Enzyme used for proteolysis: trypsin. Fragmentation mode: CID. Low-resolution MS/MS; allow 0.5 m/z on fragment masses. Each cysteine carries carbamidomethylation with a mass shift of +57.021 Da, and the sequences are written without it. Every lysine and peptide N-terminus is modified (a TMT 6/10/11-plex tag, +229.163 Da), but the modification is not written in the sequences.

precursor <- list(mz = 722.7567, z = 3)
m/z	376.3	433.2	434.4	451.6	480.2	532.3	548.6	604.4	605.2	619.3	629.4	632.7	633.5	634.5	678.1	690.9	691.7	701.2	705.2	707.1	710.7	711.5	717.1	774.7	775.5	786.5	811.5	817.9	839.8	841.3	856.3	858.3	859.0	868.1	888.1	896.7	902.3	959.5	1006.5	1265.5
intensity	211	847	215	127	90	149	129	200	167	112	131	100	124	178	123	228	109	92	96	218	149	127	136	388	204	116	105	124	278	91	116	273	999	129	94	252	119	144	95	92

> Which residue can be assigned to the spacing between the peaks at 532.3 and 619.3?
gap=87.0; residue=serine (S); residue mass=87.0

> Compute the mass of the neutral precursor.
2165.248 Da, found by subtracting 1.00728 from the m/z and multiplying the difference by 3.

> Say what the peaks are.
376.3 -> y1 +K | 433.2 -> y2 +G | 532.3 -> y3 +V | 619.3 -> y4 +S | 902.3 -> y7 +PDA | 959.5 -> y8 +G | 480.2 -> y8²⁺ | 629.4 -> b4 | 604.4 -> b10²⁺ | 774.7 -> b14²⁺ | 817.9 -> b15²⁺ +S | 1006.5 -> b8-NH3 | 811.5 -> a6 | 717.1 -> precursor-H2O³⁺

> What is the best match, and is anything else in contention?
{"AQSLPLPSLAGPDASVGK": 0.99}

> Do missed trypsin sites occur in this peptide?
No site was missed.